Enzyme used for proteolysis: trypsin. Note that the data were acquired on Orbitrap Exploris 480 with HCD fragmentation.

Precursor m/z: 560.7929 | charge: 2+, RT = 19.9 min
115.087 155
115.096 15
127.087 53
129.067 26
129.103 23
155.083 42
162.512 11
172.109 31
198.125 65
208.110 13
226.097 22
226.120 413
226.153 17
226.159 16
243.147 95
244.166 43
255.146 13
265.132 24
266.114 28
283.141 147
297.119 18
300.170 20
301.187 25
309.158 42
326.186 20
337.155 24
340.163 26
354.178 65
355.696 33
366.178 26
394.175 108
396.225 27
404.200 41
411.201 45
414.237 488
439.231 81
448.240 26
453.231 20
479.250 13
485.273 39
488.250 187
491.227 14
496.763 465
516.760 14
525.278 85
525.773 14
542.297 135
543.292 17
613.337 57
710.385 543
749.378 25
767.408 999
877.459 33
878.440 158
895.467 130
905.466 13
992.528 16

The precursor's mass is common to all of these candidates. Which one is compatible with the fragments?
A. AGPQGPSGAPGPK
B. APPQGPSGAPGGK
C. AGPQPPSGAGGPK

A, sequence AGPQGPSGAPGPK. Matching b and y ions: 15 for A, 1 for B and 11 for C.

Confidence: 0.99
Peak assignments: y2 (244.166), y3 (301.187), y7 (613.337), y8 (710.385), y8++ (355.696), y9 (767.408), y10 (895.467), y10++ (448.240), y11 (992.528), y11++ (496.763), y12++ (525.278), b2 (129.067), b3 (226.120), b4 (354.178), b5 (411.201), y1-H2O (129.103), y10-H2O (877.459), y10-NH3 (878.440), y10-H2O++ (439.231), y11-NH3++ (488.250), y12-NH3++ (516.760), b3-H2O (208.110), b4-NH3 (337.155), b5-NH3 (394.175), b6-NH3 (491.227), a3 (198.125), a4 (326.186), int. GP-CO (127.087), int. GP (155.083), int. GPQ (283.141), int. GPQG (340.163)